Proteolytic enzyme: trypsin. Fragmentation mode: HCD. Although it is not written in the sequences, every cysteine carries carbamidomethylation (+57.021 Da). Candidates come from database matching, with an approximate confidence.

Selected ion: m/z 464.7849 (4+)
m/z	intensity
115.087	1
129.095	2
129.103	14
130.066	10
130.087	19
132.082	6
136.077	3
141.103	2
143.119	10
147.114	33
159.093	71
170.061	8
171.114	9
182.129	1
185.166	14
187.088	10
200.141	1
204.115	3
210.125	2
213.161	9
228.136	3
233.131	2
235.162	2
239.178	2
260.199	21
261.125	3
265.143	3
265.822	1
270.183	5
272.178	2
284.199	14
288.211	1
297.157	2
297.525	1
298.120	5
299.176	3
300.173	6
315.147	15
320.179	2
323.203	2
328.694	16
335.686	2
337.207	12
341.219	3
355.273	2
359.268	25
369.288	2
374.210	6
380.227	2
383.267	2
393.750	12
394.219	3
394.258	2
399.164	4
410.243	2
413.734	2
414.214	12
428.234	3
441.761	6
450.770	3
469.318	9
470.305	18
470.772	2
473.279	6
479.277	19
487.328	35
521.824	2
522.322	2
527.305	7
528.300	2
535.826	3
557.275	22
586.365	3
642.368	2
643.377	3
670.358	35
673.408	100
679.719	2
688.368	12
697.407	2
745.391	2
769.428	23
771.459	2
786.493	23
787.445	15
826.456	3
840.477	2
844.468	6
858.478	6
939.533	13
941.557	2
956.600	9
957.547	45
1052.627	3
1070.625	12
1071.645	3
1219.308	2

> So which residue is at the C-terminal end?
Lysine, written K.

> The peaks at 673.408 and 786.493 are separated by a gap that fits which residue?
The interval measures 113.085 and matches leucine or isoleucine (L/I), residue mass 113.084.

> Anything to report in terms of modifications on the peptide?
Modifications to report: none.

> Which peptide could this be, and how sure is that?
EGKPYLVLGLLWQVIK (confidence 99%)

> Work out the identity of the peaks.
673.408 = y5 | 159.093 = immonium W | 957.547 = b9 | 487.328 = y4 | 670.358 = b6-H2O | 147.114 = y1 | 359.268 = y3 | 769.428 = b7-H2O | 786.493 = y6 | 557.275 = b5-H2O | 260.199 = y2 | 130.087 = y1-NH3 | 479.277 = b9++ | 470.305 = y4-NH3 | 328.694 = y5-NH3++ | 315.147 = int. WQ | 787.445 = b7 | 129.103 = y1-H2O | 284.199 = int. LGL | 185.166 = int. LV-CO | 939.533 = b9-H2O | 414.214 = int. WQV | 1070.625 = b10 | 688.368 = b6 | 393.750 = y6++ | 337.207 = y5++ | 143.119 = int. LG-CO | 469.318 = y4-H2O | 213.161 = int. LV | 171.114 = int. LG | 956.600 = y8 | 527.305 = b10-NH3++ | 300.173 = int. LW | 473.279 = int. PYLV | 374.210 = int. PYL | 441.761 = b8-H2O++ | 270.183 = int. VLG | 228.136 = int. QV | 136.077 = immonium Y | 261.125 = int. PY | 428.234 = int. LWQ | 341.219 = int. QVI | 586.365 = int. PYLVL | 450.770 = b8++ | 1052.627 = b10-H2O | 383.267 = int. LVLG | 272.178 = int. LW-CO | 335.686 = b6-H2O++ | 233.131 = int. PY-CO | 297.157 = b3-H2O | 200.141 = int. QV-CO